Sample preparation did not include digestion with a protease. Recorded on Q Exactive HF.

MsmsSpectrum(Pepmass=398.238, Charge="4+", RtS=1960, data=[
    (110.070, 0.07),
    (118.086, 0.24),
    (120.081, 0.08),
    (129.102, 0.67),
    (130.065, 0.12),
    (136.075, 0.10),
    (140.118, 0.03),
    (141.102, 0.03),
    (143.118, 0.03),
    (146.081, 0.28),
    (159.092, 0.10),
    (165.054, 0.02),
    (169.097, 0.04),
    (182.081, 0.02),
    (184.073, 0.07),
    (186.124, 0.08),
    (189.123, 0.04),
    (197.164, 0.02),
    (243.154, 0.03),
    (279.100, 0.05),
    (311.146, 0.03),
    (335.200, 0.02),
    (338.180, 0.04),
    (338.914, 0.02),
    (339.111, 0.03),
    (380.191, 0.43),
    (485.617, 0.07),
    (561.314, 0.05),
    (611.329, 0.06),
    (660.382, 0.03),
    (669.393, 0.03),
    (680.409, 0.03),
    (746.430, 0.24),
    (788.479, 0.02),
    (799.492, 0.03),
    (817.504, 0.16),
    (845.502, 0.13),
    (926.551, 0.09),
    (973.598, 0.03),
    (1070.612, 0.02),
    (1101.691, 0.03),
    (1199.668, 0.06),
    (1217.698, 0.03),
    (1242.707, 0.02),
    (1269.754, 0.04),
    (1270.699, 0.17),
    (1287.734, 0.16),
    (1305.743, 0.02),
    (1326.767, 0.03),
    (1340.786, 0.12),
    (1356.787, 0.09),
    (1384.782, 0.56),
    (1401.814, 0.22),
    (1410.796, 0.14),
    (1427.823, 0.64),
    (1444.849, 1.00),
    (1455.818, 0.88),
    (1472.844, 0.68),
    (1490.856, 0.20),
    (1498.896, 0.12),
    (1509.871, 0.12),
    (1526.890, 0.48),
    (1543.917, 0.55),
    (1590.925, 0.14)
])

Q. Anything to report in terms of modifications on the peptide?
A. None to report.

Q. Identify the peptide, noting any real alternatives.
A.
- GKKRFEVKKWNAV, confident, 99%

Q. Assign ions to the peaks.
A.
y1: 118.086
imm(F): 120.081
imm(W): 159.092
b2-NH3: 169.097
b2: 186.124
y2: 189.123
int(KRFE): 561.314
b6: 746.430
a7: 817.504
b7: 845.502
b8: 973.598
b9: 1101.691
b10-H2O: 1269.754
b11-NH3: 1384.782
b11: 1401.814
a12: 1444.849
b12-NH3: 1455.818
b12: 1472.844